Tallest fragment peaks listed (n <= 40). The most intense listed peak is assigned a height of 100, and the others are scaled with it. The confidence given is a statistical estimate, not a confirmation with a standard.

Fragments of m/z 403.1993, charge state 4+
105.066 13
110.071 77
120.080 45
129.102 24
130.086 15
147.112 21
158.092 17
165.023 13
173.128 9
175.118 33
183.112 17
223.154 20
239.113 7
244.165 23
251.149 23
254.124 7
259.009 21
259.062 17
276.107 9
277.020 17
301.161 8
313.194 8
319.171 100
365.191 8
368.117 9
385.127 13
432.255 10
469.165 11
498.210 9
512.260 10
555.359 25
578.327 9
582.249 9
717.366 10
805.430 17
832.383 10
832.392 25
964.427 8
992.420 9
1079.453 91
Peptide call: SC(+57.02)HLLTHDDVIGSR
Assignment confidence: 99%
Close rivals: none in contention
PTMs: carbamidomethylation on C2 | Intensity explained: 53% | Protein: uS12 prolyl 3,4-dihydroxylase (DASC09_048940, A0AAV5QS62) | Precursor neutral mass: 1608.768 Da | Residues whose order the peaks leave open: S1-H3, L5-D8, G12-S13
Peak assignments:
105.066 13 ?
110.071 77 imm. H
120.080 45 ?
129.102 24 ?
130.086 15 ?
147.112 21 ?
158.092 17 y1-NH3
165.023 13 ?
173.128 9 ?
175.118 33 y1
183.112 17 ?
223.154 20 HL-CO internal
239.113 7 TH internal
244.165 23 ?
251.149 23 HL internal
254.124 7 ?
259.009 21 ?
259.062 17 ?
276.107 9 ?
277.020 17 ?
301.161 8 y3-H2O
313.194 8 ?
319.171 100 y3
365.191 8 ?
368.117 9 HDD internal
385.127 13 b3
432.255 10 y4
469.165 11 THDD internal
498.210 9 b4
512.260 10 ?
555.359 25 ?
578.327 9 ?
582.249 9 ?
717.366 10 ?
805.430 17 ?
832.383 10 ?
832.392 25 ?
964.427 8 b8
992.420 9 ?
1079.453 91 b9

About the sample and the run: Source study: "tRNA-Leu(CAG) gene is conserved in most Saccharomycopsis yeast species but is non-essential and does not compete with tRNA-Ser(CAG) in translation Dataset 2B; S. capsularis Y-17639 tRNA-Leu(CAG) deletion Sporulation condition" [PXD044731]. The sample originates from Saccharomycopsis capsularis. Conditions of this sample: strain: NRRL Y-17639; genotype: tRNA-Leu(CAG) deletion; material: cells; treatment: sporulation condition; medium: YM agar; time: 24 days at 25 °C. Proteolysis: trypsin. The experiment used Q Exactive as its mass spectrometer. Note that fragments of known charge are reported as if singly charged.